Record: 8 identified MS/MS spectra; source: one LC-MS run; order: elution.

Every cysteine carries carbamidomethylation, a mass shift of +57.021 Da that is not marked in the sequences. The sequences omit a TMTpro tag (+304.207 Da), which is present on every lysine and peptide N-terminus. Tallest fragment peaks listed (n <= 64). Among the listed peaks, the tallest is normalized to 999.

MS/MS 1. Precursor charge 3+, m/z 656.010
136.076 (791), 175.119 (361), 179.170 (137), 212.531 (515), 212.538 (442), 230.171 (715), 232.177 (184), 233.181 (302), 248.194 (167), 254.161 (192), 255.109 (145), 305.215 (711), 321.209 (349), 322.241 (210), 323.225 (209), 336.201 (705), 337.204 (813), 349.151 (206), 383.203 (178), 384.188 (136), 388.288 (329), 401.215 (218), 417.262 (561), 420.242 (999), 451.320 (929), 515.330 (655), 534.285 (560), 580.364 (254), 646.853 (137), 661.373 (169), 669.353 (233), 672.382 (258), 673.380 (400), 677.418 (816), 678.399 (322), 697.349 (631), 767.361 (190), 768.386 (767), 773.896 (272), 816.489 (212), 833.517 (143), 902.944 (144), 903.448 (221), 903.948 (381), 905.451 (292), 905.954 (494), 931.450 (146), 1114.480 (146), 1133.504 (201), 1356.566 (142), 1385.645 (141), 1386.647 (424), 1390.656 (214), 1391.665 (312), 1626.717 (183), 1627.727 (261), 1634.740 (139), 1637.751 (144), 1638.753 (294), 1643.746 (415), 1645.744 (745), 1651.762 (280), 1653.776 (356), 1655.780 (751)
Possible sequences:
#1 DNYAYSDRPEK (0.99)
Bonds covered: 9 of 10 | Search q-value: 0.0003 | Stretches of unproven order: S6-D7
Marked peaks:
136.076 791 imm Y
175.119 361 ?
179.170 137 ?
212.531 515 ?
212.538 442 ?
230.171 715 ?
232.177 184 ?
233.181 302 ?
248.194 167 ?
254.161 192 ?
255.109 145 ?
305.215 711 cleaved tag
321.209 349 ?
322.241 210 ?
323.225 209 ?
336.201 705 ?
337.204 813 ?
349.151 206 internal-NYA
383.203 178 internal-RPE
384.188 136 ?
388.288 329 ?
401.215 218 ?
417.262 561 y4²⁺
420.242 999 b1
451.320 929 y1
515.330 655 ?
534.285 560 b2
580.364 254 y2
646.853 137 ?
661.373 169 ?
669.353 233 a3
672.382 258 ?
673.380 400 ?
677.418 816 y3
678.399 322 ?
697.349 631 b3
767.361 190 ?
768.386 767 b4
773.896 272 y10²⁺
816.489 212 y4-NH3
833.517 143 y4
902.944 144 ?
903.448 221 ?
903.948 381 ?
905.451 292 ?
905.954 494 ?
931.450 146 b5
1114.480 146 ?
1133.504 201 b7
1356.566 142 ?
1385.645 141 ?
1386.647 424 ?
1390.656 214 ?
1391.665 312 ?
1626.717 183 ?
1627.727 261 ?
1634.740 139 ?
1637.751 144 ?
1638.753 294 ?
1643.746 415 ?
1645.744 745 ?
1651.762 280 ?
1653.776 356 ?
1655.780 751 ?

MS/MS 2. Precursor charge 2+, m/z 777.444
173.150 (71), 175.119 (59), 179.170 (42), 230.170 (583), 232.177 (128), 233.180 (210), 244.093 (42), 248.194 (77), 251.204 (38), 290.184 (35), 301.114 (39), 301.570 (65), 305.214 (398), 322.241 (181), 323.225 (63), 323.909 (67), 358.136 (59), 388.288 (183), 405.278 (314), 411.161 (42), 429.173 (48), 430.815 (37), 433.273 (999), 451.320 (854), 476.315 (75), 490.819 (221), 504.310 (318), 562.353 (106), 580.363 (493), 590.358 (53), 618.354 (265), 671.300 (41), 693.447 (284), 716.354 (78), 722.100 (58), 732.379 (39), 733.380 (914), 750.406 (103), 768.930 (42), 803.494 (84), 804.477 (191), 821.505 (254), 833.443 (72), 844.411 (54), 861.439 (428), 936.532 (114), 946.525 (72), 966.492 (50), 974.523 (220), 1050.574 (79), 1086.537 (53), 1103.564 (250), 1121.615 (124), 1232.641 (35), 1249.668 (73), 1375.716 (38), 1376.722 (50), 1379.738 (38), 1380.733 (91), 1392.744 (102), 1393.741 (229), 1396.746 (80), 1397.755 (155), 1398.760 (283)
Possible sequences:
#1 QANDQLEK (0.99)
Bonds covered: 7 of 7 | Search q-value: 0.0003 | Organism: Rattus norvegicus | Stretches of unproven order: none
Marked peaks:
173.150 71 ?
175.119 59 ?
179.170 42 ?
230.170 583 ?
232.177 128 ?
233.180 210 ?
244.093 42 internal-DQ
248.194 77 ?
251.204 38 ?
290.184 35 ?
301.114 39 internal-AND
301.570 65 ?
305.214 398 cleaved tag
322.241 181 ?
323.225 63 ?
323.909 67 ?
358.136 59 internal-NDQ
388.288 183 ?
405.278 314 a1
411.161 42 ?
429.173 48 internal-ANDQ
430.815 37 ?
433.273 999 b1
451.320 854 y1
476.315 75 a2
490.819 221 ?
504.310 318 b2
562.353 106 y2-H2O
580.363 493 y2
590.358 53 a3
618.354 265 b3
671.300 41 ?
693.447 284 y3
716.354 78 b4-NH3
722.100 58 ?
732.379 39 ?
733.380 914 b4
750.406 103 ?
768.930 42 prec-NH3²⁺
803.494 84 y4-H2O
804.477 191 y4-NH3
821.505 254 y4
833.443 72 a5
844.411 54 b5-NH3
861.439 428 b5
936.532 114 y5
946.525 72 a6
966.492 50 ?
974.523 220 b6
1050.574 79 y6
1086.537 53 b7-NH3
1103.564 250 b7
1121.615 124 y7
1232.641 35 ?
1249.668 73 ?
1375.716 38 ?
1376.722 50 ?
1379.738 38 ?
1380.733 91 ?
1392.744 102 ?
1393.741 229 ?
1396.746 80 ?
1397.755 155 ?
1398.760 283 ?

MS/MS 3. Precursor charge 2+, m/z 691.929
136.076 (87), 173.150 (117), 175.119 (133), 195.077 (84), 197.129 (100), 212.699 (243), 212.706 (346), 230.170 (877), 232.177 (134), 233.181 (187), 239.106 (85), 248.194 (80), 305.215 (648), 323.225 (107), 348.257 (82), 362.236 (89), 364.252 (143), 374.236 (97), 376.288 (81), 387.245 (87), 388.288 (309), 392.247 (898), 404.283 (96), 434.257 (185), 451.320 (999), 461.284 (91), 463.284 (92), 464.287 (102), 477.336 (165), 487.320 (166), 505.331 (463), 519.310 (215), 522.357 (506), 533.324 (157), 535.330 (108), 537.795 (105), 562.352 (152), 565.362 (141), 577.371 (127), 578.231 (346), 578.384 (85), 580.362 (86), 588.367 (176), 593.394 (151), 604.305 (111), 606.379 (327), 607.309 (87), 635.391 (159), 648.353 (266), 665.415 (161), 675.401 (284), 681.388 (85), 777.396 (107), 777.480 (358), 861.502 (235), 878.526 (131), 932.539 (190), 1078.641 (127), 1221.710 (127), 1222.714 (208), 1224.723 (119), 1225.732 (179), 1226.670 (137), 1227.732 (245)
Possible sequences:
#1 SLTSPAAK (0.98)
Bonds covered: 6 of 7 | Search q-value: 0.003 | Organism: Rattus norvegicus | Stretches of unproven order: S4-P5
Marked peaks:
136.076 87 ?
173.150 117 ?
175.119 133 ?
195.077 84 ?
197.129 100 ?
212.699 243 ?
212.706 346 ?
230.170 877 ?
232.177 134 ?
233.181 187 ?
239.106 85 ?
248.194 80 ?
305.215 648 cleaved tag
323.225 107 ?
348.257 82 ?
362.236 89 ?
364.252 143 a1
374.236 97 ?
376.288 81 ?
387.245 87 ?
388.288 309 ?
392.247 898 b1
404.283 96 ?
434.257 185 ?
451.320 999 y1
461.284 91 ?
463.284 92 ?
464.287 102 ?
477.336 165 a2
487.320 166 b2-H2O
505.331 463 b2
519.310 215 ?
522.357 506 y2
533.324 157 ?
535.330 108 ?
537.795 105 ?
562.352 152 ?
565.362 141 ?
577.371 127 ?
578.231 346 ?
578.384 85 a3
580.362 86 ?
588.367 176 b3-H2O
593.394 151 y3
604.305 111 ?
606.379 327 b3
607.309 87 ?
635.391 159 ?
648.353 266 ?
665.415 161 ?
675.401 284 b4-H2O
681.388 85 ?
777.396 107 ?
777.480 358 y5
861.502 235 b6
878.526 131 y6
932.539 190 b7
1078.641 127 ?
1221.710 127 ?
1222.714 208 ?
1224.723 119 ?
1225.732 179 ?
1226.670 137 ?
1227.732 245 ?

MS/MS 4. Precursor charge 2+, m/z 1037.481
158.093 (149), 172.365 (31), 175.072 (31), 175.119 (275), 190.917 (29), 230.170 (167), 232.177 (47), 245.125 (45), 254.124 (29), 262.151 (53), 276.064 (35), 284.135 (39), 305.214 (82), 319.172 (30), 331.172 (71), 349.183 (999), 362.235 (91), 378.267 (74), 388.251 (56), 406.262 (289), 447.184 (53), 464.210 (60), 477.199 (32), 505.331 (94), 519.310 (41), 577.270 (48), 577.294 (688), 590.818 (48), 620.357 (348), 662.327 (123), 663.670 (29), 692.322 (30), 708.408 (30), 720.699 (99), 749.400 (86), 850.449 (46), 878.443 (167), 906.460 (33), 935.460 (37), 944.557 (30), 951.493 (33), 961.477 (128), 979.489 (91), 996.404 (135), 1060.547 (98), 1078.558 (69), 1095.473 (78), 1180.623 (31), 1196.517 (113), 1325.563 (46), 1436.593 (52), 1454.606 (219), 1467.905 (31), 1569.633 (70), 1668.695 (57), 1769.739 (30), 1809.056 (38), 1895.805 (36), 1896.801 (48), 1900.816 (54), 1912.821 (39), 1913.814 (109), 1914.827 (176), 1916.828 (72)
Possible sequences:
#1 TVDEETVGSCDLDSSR (0.99)
Bonds covered: 13 of 15 | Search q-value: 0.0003 | Organism: Rattus norvegicus | Stretches of unproven order: G8-C10
Marked peaks:
158.093 149 y1-NH3
172.365 31 ?
175.072 31 internal-SS
175.119 275 y1
190.917 29 ?
230.170 167 ?
232.177 47 ?
245.125 45 y2-NH3
254.124 29 ?
262.151 53 y2
276.064 35 internal-CD
284.135 39 ?
305.214 82 cleaved tag
319.172 30 ?
331.172 71 y3-H2O
349.183 999 y3
362.235 91 ?
378.267 74 a1
388.251 56 ?
406.262 289 b1
447.184 53 y4-NH3
464.210 60 y4
477.199 32 ?
505.331 94 b2
519.310 41 ?
577.270 48 ?
577.294 688 y5
590.818 48 ?
620.357 348 b3
662.327 123 ?
663.670 29 ?
692.322 30 y6
708.408 30 ?
720.699 99 ?
749.400 86 b4
850.449 46 a5
878.443 167 b5
906.460 33 ?
935.460 37 ?
944.557 30 ?
951.493 33 a6
961.477 128 b6-H2O
979.489 91 b6
996.404 135 y9
1060.547 98 b7-H2O
1078.558 69 b7
1095.473 78 y10
1180.623 31 ?
1196.517 113 y11
1325.563 46 y12
1436.593 52 y13-H2O
1454.606 219 y13
1467.905 31 ?
1569.633 70 y14
1668.695 57 y15
1769.739 30 ?
1809.056 38 ?
1895.805 36 ?
1896.801 48 ?
1900.816 54 ?
1912.821 39 ?
1913.814 109 ?
1914.827 176 ?
1916.828 72 ?

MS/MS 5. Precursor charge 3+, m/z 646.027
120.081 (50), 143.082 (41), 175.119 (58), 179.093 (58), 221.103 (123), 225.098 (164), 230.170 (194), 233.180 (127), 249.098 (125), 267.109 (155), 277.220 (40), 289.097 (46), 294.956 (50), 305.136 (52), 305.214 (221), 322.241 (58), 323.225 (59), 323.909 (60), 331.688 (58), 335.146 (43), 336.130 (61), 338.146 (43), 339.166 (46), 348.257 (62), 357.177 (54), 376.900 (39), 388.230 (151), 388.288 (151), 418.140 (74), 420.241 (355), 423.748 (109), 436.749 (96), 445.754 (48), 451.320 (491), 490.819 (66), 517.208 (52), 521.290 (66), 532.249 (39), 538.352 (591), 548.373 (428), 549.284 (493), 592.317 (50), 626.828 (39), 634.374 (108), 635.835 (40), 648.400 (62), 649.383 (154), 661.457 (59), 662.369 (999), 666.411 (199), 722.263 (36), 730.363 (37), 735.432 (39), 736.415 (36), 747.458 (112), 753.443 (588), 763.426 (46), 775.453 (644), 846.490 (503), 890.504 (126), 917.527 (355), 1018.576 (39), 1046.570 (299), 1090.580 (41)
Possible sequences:
#1 DELLAAEHSQSK (0.99)
Bonds covered: 11 of 11 | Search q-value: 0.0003 | Organism: Rattus norvegicus | Stretches of unproven order: none
Marked peaks:
120.081 50 ?
143.082 41 internal-AA
175.119 58 ?
179.093 58 ?
221.103 123 ?
225.098 164 internal-HS
230.170 194 ?
233.180 127 ?
249.098 125 internal-EH-H2O
267.109 155 internal-EH
277.220 40 ?
289.097 46 ?
294.956 50 ?
305.136 52 ?
305.214 221 cleaved tag
322.241 58 ?
323.225 59 ?
323.909 60 ?
331.688 58 ?
335.146 43 ?
336.130 61 ?
338.146 43 internal-AEH
339.166 46 ?
348.257 62 ?
357.177 54 ?
376.900 39 ?
388.230 151 ?
388.288 151 ?
418.140 74 ?
420.241 355 b1
423.748 109 ?
436.749 96 y5-H2O²⁺
445.754 48 y5²⁺
451.320 491 y1
490.819 66 ?
517.208 52 ?
521.290 66 a2
532.249 39 ?
538.352 591 y2
548.373 428 ?
549.284 493 b2
592.317 50 b8²⁺
626.828 39 b9-H2O²⁺
634.374 108 a3
635.835 40 b9²⁺
648.400 62 y3-H2O
649.383 154 y3-NH3
661.457 59 ?
662.369 999 b3
666.411 199 y3
722.263 36 ?
730.363 37 ?
735.432 39 y4-H2O
736.415 36 y4-NH3
747.458 112 a4
753.443 588 y4
763.426 46 ?
775.453 644 b4
846.490 503 b5
890.504 126 y5
917.527 355 b6
1018.576 39 a7
1046.570 299 b7
1090.580 41 y7

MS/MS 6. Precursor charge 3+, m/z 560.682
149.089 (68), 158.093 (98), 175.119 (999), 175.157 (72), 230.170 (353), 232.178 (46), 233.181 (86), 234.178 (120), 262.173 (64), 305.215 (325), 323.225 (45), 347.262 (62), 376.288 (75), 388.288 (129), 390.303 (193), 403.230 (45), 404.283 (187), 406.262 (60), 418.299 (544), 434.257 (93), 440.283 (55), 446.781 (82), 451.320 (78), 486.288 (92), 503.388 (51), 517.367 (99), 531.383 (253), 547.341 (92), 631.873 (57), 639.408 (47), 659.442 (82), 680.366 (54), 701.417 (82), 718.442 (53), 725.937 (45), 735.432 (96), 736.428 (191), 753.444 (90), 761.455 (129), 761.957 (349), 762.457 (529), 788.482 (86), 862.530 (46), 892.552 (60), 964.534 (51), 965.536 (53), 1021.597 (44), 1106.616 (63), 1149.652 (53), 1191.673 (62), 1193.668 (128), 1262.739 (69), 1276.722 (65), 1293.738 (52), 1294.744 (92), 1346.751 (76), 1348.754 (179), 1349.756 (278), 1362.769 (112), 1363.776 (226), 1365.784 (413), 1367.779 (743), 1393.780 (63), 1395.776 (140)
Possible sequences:
#1 LIQEGKLDR (0.99)
Bonds covered: 6 of 8 | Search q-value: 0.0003 | Stretches of unproven order: G5-K6, L7-D8
Marked peaks:
149.089 68 ?
158.093 98 y1-NH3
175.119 999 y1
175.157 72 ?
230.170 353 ?
232.178 46 ?
233.181 86 ?
234.178 120 ?
262.173 64 ?
305.215 325 cleaved tag
323.225 45 ?
347.262 62 ?
376.288 75 ?
388.288 129 ?
390.303 193 a1
403.230 45 y3
404.283 187 ?
406.262 60 ?
418.299 544 b1
434.257 93 ?
440.283 55 ?
446.781 82 y5²⁺
451.320 78 ?
486.288 92 ?
503.388 51 a2
517.367 99 ?
531.383 253 b2
547.341 92 ?
631.873 57 y8²⁺
639.408 47 b6²⁺
659.442 82 b3
680.366 54 ?
701.417 82 ?
718.442 53 internal-GKLD
725.937 45 ?
735.432 96 ?
736.428 191 ?
753.444 90 ?
761.455 129 ?
761.957 349 ?
762.457 529 ?
788.482 86 b4
862.530 46 ?
892.552 60 y5
964.534 51 ?
965.536 53 ?
1021.597 44 y6
1106.616 63 ?
1149.652 53 y7
1191.673 62 ?
1193.668 128 ?
1262.739 69 y8
1276.722 65 ?
1293.738 52 ?
1294.744 92 ?
1346.751 76 ?
1348.754 179 ?
1349.756 278 ?
1362.769 112 ?
1363.776 226 ?
1365.784 413 ?
1367.779 743 ?
1393.780 63 ?
1395.776 140 ?

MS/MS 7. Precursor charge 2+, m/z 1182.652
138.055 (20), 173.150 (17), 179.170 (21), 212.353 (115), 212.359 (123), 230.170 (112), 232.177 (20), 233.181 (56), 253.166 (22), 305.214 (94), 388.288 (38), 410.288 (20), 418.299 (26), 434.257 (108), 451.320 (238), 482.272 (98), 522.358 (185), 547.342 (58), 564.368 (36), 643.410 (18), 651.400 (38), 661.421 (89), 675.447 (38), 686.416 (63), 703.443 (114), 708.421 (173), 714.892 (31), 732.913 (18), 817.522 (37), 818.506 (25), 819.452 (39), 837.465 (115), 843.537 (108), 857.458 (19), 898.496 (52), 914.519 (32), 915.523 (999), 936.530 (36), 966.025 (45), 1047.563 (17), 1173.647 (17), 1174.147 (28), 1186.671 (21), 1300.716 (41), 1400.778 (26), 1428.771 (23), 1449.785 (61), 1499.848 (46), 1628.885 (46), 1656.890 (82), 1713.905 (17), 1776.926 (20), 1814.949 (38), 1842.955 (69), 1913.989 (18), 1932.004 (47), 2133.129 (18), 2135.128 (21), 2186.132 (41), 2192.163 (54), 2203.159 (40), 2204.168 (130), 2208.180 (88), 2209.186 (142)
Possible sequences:
#1 ELRPDGTLNQVEGEAK (0.99)
Bonds covered: 12 of 15 | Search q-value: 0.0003 | Organism: Rattus norvegicus | Stretches of unproven order: P4-D5, G6-L8
Marked peaks:
138.055 20 ?
173.150 17 ?
179.170 21 ?
212.353 115 ?
212.359 123 ?
230.170 112 ?
232.177 20 ?
233.181 56 ?
253.166 22 ?
305.214 94 cleaved tag
388.288 38 ?
410.288 20 ?
418.299 26 ?
434.257 108 b1
451.320 238 y1
482.272 98 internal-LRPD
522.358 185 y2
547.342 58 b2
564.368 36 ?
643.410 18 ?
651.400 38 y3
661.421 89 ?
675.447 38 a3
686.416 63 b3-NH3
703.443 114 b3
708.421 173 y4
714.892 31 b10²⁺
732.913 18 ?
817.522 37 ?
818.506 25 ?
819.452 39 y5-H2O
837.465 115 y5
843.537 108 ?
857.458 19 b13²⁺
898.496 52 b5-NH3
914.519 32 ?
915.523 999 b5
936.530 36 y6
966.025 45 y15²⁺
1047.563 17 y7-NH3
1173.647 17 prec-H2O²⁺
1174.147 28 prec-NH3²⁺
1186.671 21 b8
1300.716 41 b9
1400.778 26 a10
1428.771 23 b10
1449.785 61 y11
1499.848 46 ?
1628.885 46 a12
1656.890 82 b12
1713.905 17 b13
1776.926 20 ?
1814.949 38 a14
1842.955 69 b14
1913.989 18 b15
1932.004 47 ?
2133.129 18 ?
2135.128 21 ?
2186.132 41 ?
2192.163 54 ?
2203.159 40 ?
2204.168 130 ?
2208.180 88 ?
2209.186 142 ?

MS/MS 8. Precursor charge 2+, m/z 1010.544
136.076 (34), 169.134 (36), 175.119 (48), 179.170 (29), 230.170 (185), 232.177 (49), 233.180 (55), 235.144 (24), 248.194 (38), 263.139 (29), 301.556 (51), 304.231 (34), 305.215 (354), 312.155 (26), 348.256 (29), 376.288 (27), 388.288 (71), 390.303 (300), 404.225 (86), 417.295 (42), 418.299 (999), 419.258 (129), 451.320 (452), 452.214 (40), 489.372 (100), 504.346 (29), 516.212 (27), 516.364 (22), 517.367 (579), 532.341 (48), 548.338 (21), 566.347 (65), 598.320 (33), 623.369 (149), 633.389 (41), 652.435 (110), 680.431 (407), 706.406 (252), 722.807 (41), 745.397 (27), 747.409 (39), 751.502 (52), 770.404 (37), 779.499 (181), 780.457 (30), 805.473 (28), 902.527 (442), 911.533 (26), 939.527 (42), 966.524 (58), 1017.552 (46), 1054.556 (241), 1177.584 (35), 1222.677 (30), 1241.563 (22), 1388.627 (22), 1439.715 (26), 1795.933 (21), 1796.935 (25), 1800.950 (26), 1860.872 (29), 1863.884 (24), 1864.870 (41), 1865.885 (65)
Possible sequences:
#1 LVYVCDPVM[+15.9949]GDK (0.99)
Bonds covered: 10 of 11 | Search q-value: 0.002 | Organism: Rattus norvegicus | Stretches of unproven order: P7-V8
Marked peaks:
136.076 34 imm Y
169.134 36 ?
175.119 48 ?
179.170 29 ?
230.170 185 ?
232.177 49 ?
233.180 55 ?
235.144 24 internal-VY-CO
248.194 38 ?
263.139 29 internal-VY
301.556 51 ?
304.231 34 ?
305.215 354 cleaved tag
312.155 26 internal-DPV
348.256 29 ?
376.288 27 ?
388.288 71 ?
390.303 300 a1
404.225 86 ?
417.295 42 ?
418.299 999 b1
419.258 129 ?
451.320 452 y1
452.214 40 ?
489.372 100 a2
504.346 29 ?
516.212 27 internal-PVM[+15.9949]GD
516.364 22 ?
517.367 579 b2
532.341 48 ?
548.338 21 y2-H2O
566.347 65 y2
598.320 33 ?
623.369 149 y3
633.389 41 ?
652.435 110 a3
680.431 407 b3
706.406 252 y4-CH4SO
722.807 41 ?
745.397 27 ?
747.409 39 ?
751.502 52 a4
770.404 37 y4
779.499 181 b4
780.457 30 ?
805.473 28 y5-CH4SO
902.527 442 y6-CH4SO
911.533 26 a5
939.527 42 b5
966.524 58 y6
1017.552 46 y7-CH4SO
1054.556 241 b6
1177.584 35 y8-CH4SO
1222.677 30 ?
1241.563 22 ?
1388.627 22 ?
1439.715 26 y10-CH4SO
1795.933 21 ?
1796.935 25 ?
1800.950 26 ?
1860.872 29 ?
1863.884 24 ?
1864.870 41 ?
1865.885 65 ?
Likely co-fragmented peptide: NITFFSTNCVEGTAR, 2+, precursor 1011.01. Ions: 175.12 (y1) | 404.23 (y4) | 532.34 (b2) | 633.39 (b3) | 780.46 (b4) | 1241.56 (y11) | 1388.63 (y12)

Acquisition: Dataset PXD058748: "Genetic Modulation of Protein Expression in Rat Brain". The sample material stems from Rattus norvegicus. Recorded for this sample: material: whole brain. Enzyme used for proteolysis: trypsin. Spectra from Orbitrap Fusion, fragmentation method HCD.